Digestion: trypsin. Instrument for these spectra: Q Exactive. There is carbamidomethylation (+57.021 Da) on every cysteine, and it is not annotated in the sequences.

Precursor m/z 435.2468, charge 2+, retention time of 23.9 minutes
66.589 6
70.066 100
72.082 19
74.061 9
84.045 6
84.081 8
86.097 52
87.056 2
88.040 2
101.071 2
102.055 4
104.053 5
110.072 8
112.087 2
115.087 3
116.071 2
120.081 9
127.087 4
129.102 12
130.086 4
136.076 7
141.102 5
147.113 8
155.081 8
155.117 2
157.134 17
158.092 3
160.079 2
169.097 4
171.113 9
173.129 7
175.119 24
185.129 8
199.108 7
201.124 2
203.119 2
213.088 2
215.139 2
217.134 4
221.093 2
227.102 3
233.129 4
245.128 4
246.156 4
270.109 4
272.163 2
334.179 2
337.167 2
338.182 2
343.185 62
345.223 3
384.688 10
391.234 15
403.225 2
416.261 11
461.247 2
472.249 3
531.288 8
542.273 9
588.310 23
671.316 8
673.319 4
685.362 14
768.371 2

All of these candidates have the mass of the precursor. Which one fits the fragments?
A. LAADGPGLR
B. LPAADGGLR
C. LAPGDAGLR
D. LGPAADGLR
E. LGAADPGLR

LAPGDAGLR (C).

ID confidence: 99%
Ions assigned: 70.066 immonium P, 86.097 immonium L/I, 88.040 immonium D, 112.087 immonium R-NH3, 127.087 internal PG-CO, 141.102 internal AP-CO, 155.081 internal PG, 157.134 a2, 158.092 y1-NH3, 169.097 internal AP, 171.113 internal GL, 175.119 y1, 185.129 b2, 270.109 internal PGD, 334.179 y7-H2O 2+, 343.185 y7 2+, 345.223 y3, 416.261 y4, 531.288 y5, 588.310 y6, 685.362 y7